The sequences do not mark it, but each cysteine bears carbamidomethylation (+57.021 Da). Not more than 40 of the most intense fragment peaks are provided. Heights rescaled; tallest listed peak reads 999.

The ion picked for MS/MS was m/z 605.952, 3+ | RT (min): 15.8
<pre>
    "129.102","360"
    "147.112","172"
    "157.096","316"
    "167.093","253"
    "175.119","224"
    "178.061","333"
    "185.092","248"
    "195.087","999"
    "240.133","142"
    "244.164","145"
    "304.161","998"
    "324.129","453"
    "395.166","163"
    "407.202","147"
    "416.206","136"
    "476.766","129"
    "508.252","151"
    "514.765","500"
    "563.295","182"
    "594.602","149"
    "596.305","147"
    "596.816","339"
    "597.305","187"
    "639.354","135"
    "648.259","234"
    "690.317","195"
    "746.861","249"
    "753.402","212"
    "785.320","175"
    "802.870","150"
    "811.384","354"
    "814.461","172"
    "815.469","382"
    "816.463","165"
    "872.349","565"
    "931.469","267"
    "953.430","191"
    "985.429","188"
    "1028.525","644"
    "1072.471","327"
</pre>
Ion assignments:
ion	m/z
y(1) +R	175.119
y(2) +E	304.161
y(5) +NDD	648.259
y(6) +H	785.320
y(7) +S	872.349
y(8) +I	985.429
y(9) +S	1072.471
y(12)++ +AVH	690.317
y(13)++ +I	746.861
y(14)++ +E	811.384
b(2) +GH	195.087
b(3) +E	324.129
b(5) +IA	508.252
b(8)++ +VHS	416.206
y(14)-NH3++	802.870
b(8)-H2O++	407.202
a(2)	167.093
Suggested sequence: GHEIAVHSISHNDDER, almost certain, 99%
Theoretical neutral mass: 1814.8296 Da; Cleavages seen: 11 of 15; Source protein: Chitin-binding type-2 domain-containing protein (100120933, A0A7M7QHH9); Taxon: Nasonia vitripennis

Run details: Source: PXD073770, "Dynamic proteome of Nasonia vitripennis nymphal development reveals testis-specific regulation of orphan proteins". This sample is of Nasonia vitripennis origin. Protein cleavage by trypsin. The mass spectrometer was Q Exactive HF.